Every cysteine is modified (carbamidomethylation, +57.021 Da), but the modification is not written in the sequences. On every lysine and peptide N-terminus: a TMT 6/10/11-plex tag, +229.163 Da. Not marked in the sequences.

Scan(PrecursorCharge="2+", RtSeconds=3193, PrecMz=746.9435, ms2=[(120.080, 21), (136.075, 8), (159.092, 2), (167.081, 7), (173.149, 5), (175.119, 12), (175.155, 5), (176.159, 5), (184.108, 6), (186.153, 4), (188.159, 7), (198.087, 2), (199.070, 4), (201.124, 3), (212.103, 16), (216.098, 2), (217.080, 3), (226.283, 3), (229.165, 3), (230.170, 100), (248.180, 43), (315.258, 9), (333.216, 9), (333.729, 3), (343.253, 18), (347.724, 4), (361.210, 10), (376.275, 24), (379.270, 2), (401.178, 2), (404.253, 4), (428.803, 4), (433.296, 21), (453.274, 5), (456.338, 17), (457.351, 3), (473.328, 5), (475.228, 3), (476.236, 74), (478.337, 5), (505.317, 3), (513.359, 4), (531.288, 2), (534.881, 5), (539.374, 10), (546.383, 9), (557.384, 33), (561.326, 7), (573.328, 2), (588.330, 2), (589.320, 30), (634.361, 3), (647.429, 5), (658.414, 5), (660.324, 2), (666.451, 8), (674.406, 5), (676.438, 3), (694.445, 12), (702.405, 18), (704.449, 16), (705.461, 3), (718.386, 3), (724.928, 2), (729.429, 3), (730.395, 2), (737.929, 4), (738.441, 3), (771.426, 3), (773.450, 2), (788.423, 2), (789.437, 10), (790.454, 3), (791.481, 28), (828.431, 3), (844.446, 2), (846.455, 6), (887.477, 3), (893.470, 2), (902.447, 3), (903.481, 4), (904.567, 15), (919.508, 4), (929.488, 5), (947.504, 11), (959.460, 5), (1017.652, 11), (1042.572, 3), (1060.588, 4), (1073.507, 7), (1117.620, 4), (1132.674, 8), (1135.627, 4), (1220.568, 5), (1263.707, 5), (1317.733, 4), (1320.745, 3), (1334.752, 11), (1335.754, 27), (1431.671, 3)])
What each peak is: 230.170 (cleaved tag), 333.216 (a1), 361.210 (b1), 376.275 (y1), 433.296 (y2), 476.236 (b2), 546.383 (y3), 561.326 (a3), 589.320 (b3), 647.429 (y4), 674.406 (a4), 702.405 (b4), 704.449 (y5), 771.426 (b5-H2O), 789.437 (b5), 791.481 (y6), 846.455 (b6), 904.567 (y7), 919.508 (a7), 929.488 (b7-H2O), 947.504 (b7), 1017.652 (y8), 1042.572 (b8-H2O), 1060.588 (b8), 1117.620 (b9), 1132.674 (y9)
Best match: MDIISGTLGK
Estimated probability: 0.99
Error: -0.8 ppm
Intensity explained: 49%
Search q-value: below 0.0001
Protein's organism: Homo sapiens
Residues whose order the peaks leave open: none

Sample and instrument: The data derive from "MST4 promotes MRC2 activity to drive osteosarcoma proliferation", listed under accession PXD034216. The specimen is from Homo sapiens. Sample details: strain: SaOS-2; material: osteosarcoma cells; tmt mix: MST4 overexpression and empty vector control, three replicates each. Proteolysis: trypsin. Fragmentation by HCD; spectra measured on Orbitrap Fusion.